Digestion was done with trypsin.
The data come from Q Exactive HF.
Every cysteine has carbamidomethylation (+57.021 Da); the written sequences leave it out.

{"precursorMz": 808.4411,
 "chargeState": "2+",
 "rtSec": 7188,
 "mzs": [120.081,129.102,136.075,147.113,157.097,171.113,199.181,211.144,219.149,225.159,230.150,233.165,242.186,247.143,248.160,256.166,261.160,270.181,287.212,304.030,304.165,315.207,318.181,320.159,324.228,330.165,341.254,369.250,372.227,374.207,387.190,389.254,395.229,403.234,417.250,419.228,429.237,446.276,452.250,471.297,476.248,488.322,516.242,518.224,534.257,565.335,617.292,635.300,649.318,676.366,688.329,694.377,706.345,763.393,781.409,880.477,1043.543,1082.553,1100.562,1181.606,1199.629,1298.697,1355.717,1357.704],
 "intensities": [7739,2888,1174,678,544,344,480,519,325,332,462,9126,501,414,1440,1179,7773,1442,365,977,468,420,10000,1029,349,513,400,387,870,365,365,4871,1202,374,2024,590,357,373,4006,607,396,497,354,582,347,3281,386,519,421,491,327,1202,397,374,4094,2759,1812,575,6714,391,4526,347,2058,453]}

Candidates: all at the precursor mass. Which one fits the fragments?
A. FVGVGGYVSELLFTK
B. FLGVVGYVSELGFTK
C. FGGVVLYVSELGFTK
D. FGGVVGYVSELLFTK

Result: B, FLGVVGYVSELGFTK. A count of matched b and y ions gives 6 for A, 16 for B, 9 for C and 3 for D.

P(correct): 99%
Annotated peaks: 147.113 y1, 248.160 y2, 395.229 y3, 452.250 y4, 565.335 y5, 694.377 y6, 781.409 y7, 880.477 y8, 1043.543 y9, 1100.562 y10, 1199.629 y11, 1298.697 y12, 1355.717 y13, 261.160 b2, 318.181 b3, 417.250 b4, 129.102 y1-H2O, 230.150 y2-H2O, 676.366 y6-H2O, 763.393 y7-H2O, 1082.553 y10-H2O, 233.165 a2, 389.254 a4, 157.097 int(GV), 171.113 int(LG), 256.166 int(GVV), 270.181 int(LGV), 320.159 int(VGY), 330.165 int(SEL), 369.250 int(LGVV), 387.190 int(SELG), 419.228 int(VVGY), 429.237 int(VSEL), 120.081 immonium F, 136.075 immonium Y